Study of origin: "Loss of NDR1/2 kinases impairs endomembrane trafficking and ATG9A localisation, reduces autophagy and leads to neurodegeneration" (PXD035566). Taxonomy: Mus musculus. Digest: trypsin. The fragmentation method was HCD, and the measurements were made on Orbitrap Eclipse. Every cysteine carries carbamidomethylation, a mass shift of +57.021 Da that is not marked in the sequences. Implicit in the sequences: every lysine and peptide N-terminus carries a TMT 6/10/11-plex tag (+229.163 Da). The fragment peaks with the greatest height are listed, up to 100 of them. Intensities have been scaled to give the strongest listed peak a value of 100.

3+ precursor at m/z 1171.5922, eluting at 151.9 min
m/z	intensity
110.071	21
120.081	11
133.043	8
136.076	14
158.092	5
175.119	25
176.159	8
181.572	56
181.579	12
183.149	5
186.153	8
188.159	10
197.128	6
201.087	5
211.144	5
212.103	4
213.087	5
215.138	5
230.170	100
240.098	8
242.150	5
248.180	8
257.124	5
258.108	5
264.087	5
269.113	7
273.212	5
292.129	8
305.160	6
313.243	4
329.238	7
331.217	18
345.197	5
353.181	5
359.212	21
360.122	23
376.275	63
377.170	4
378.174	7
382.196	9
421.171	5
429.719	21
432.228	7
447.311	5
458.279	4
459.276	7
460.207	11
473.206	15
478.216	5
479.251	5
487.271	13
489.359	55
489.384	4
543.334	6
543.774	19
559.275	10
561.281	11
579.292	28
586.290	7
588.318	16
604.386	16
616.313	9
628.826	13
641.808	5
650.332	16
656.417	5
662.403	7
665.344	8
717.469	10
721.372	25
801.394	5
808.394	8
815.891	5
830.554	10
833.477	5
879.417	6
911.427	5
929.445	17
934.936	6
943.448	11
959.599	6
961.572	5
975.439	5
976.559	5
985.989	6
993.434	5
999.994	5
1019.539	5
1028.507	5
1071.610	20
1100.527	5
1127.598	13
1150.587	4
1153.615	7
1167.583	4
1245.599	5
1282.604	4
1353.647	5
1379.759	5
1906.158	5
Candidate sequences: {"EQEM[+15.9949]TEVRDAMQQQLAEYQELLDIK": 0.90, "EQEMTEVRDAM[+15.9949]QQQLAEYQELLDIK": 0.05}
These differ only in where the modification sits.
Modifications: oxidation on M4
Molecular formula: C144[13C]8H248N36[15N]2O52S2
Monoisotopic mass: 3511.7580 Da
Cleavages seen: 12 of 24
Protein: Lamin-B2 (Lmnb2, P21619)
Interpreted peaks for the leading candidate: {"230.170": "tag ion", "376.275": "y1+", "489.359": "y2+", "359.212": "b1+", "331.217": "a1+", "929.445": "b6-CH4SO+", "588.318": "a3+", "604.386": "y3+", "136.076": "immonium Y", "487.271": "b2+", "717.469": "y4+", "830.554": "y5+", "616.313": "b3+", "459.276": "a2+", "959.599": "y6+", "993.434": "b6+", "421.171": "int EYQ", "1379.759": "y9+", "1028.507": "b7-CH4SO+", "975.439": "b14++"}